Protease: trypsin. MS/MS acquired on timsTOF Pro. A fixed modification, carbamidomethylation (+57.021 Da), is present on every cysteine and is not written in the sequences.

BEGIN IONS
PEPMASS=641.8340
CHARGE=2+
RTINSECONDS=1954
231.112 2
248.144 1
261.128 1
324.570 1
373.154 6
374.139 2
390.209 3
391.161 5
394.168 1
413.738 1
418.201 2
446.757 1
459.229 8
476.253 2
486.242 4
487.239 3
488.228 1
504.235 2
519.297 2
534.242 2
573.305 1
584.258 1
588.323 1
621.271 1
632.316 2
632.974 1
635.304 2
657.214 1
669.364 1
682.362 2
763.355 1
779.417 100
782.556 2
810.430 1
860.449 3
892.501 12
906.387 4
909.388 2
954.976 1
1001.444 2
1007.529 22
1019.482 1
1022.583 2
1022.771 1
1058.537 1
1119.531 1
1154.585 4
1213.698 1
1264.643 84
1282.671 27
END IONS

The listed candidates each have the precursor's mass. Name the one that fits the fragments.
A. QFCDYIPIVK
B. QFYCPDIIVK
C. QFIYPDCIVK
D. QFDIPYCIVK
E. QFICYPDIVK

QFDIPYCIVK, labeled D. Per candidate, the matched b and y ions number 2 for A, 2 for B, 3 for C, 9 for D and 2 for E.

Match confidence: 0.99
Peak assignments: 248.144 a2, 373.154 b3-H2O, 374.139 b3-NH3, 390.209 y6^2+, 391.161 b3, 446.757 y7^2+, 486.242 b4-H2O, 519.297 y4, 534.242 internal IPYC, 682.362 y5, 779.417 y6, 892.501 y7, 906.387 b7-H2O, 1007.529 y8, 1019.482 b8-H2O, 1119.531 b9-NH3, 1154.585 y9